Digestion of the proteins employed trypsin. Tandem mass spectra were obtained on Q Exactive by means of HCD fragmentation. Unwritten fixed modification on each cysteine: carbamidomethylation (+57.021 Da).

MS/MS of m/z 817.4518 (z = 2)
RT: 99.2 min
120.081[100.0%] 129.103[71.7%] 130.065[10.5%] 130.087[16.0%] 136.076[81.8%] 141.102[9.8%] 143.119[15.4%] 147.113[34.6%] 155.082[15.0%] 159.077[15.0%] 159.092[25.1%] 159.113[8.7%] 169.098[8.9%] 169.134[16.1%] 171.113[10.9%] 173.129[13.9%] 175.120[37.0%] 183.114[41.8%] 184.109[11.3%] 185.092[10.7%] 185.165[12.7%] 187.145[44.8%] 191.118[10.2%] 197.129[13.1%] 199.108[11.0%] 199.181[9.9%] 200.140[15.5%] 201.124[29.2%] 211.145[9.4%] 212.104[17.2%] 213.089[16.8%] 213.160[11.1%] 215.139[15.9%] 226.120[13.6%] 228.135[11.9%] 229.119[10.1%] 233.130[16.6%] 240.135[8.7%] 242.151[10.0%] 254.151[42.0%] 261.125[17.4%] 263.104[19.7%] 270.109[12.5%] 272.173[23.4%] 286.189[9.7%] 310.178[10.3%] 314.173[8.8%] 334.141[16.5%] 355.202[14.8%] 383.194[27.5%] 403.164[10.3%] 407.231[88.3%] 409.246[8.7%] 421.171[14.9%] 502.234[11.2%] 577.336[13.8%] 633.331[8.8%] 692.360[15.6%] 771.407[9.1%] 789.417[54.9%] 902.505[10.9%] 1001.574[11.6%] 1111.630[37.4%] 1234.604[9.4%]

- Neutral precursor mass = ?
  It is 1632.889 Da, since (m/z − 1.00728) × 2 gives that value.

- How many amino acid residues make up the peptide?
  It contains 15 residues.

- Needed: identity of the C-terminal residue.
  K = lysine.

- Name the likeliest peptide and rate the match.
  ISAFDVVLPN[Deamidated]GIPYK (prob. 99%)

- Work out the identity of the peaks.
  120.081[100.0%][immonium F] 129.103[71.7%][y1-H2O+] 130.065[10.5%][?] 130.087[16.0%][y1-NH3+] 136.076[81.8%][immonium Y] 141.102[9.8%][?] 143.119[15.4%][internal GI-CO] 147.113[34.6%][y1+] 155.082[15.0%][?] 159.077[15.0%][internal SA] 159.092[25.1%][?] 159.113[8.7%][?] 169.098[8.9%][?] 169.134[16.1%][?] 171.113[10.9%][internal GI] 173.129[13.9%][a2+] 175.120[37.0%][?] 183.114[41.8%][b2-H2O+] 184.109[11.3%][?] 185.092[10.7%][internal PN[Deamidated]-CO] 185.165[12.7%][internal VL-CO] 187.145[44.8%][?] 191.118[10.2%][?] 197.129[13.1%][?] 199.108[11.0%][?] 199.181[9.9%][?] 200.140[15.5%][?] 201.124[29.2%][b2+] 211.145[9.4%][internal LP] 212.104[17.2%][?] 213.089[16.8%][internal PN[Deamidated]] 213.160[11.1%][internal VL] 215.139[15.9%][?] 226.120[13.6%][?] 228.135[11.9%][?] 229.119[10.1%][?] 233.130[16.6%][internal PY-CO] 240.135[8.7%][?] 242.151[10.0%][?] 254.151[42.0%][b3-H2O+] 261.125[17.4%][internal PY] 263.104[19.7%][internal FD] 270.109[12.5%][internal PN[Deamidated]G] 272.173[23.4%][?] 286.189[9.7%][?] 310.178[10.3%][y2+] 314.173[8.8%][internal DVV] 334.141[16.5%][internal AFD] 355.202[14.8%][?] 383.194[27.5%][internal LPN[Deamidated]G] 403.164[10.3%][?] 407.231[88.3%][y3+] 409.246[8.7%][?] 421.171[14.9%][internal SAFD] 502.234[11.2%][?] 577.336[13.8%][y5+] 633.331[8.8%][b6+] 692.360[15.6%][y6+] 771.407[9.1%][?] 789.417[54.9%][y7+] 902.505[10.9%][y8+] 1001.574[11.6%][y9+] 1111.630[37.4%][?] 1234.604[9.4%][?]

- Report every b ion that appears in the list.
  b2 and b6.

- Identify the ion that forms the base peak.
  Identity of m/z 120.081: immonium F - the immonium ion of phenylalanine.

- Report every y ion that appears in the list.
  y1, y2, y3, y5, y6, y7, y8 and y9.